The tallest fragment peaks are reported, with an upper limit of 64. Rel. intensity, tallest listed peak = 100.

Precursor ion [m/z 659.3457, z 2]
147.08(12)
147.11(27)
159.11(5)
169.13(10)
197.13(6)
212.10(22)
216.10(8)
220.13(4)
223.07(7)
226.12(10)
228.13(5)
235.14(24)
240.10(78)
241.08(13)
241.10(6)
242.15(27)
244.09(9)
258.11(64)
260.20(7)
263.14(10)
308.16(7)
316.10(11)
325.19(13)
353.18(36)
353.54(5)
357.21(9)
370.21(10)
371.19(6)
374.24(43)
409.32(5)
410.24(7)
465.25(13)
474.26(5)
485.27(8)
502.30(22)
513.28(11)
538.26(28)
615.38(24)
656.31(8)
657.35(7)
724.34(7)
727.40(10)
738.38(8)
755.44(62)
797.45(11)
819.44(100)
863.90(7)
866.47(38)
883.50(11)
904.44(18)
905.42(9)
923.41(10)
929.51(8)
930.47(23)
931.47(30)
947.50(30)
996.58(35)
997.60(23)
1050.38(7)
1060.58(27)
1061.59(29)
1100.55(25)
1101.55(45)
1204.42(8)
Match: EQLQGM(ox)LQNLK (confidence 0.99)
Mods: oxidation on M6; Formula: C55H96N16O19S; Calculated mass: 1316.6758 Da; Bond coverage: 8 of 10; Organism: Bdellovibrio bacteriovorus
What each peak is: 147.11 [y1]; 260.20 [y2]; 374.24 [y3]; 502.30 [y4]; 615.38 [y5]; 819.44 [y7]; 947.50 [y8]; 1060.58 [y9]; 258.11 [b2]; 371.19 [b3]; 357.21 [y3-NH3]; 485.27 [y4-NH3]; 755.44 [y7-CH4SO]; 883.50 [y8-CH4SO]; 930.47 [y8-NH3]; 996.58 [y9-CH4SO]; 240.10 [b2-H2O]; 241.08 [b2-NH3]; 353.18 [b3-H2O]; 538.26 [b5-H2O]; 228.13 [internal NL]; 242.15 [internal QL]; 370.21 [internal QLQ]; 1061.59 [y9 13C]

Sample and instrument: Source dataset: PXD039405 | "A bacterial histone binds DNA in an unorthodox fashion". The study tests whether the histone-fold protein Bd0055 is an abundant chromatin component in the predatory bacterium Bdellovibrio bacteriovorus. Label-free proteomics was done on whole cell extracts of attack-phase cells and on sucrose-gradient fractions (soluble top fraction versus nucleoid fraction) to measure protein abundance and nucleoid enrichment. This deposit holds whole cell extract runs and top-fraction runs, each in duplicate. Conditions of this sample: organism: Bdellovibrio bacteriovorus; material: cells; extract: whole cell extract; method: Q Exactive, HCD, 120 min gradient. Protein digestion was performed with trypsin. Fragmentation technique: HCD.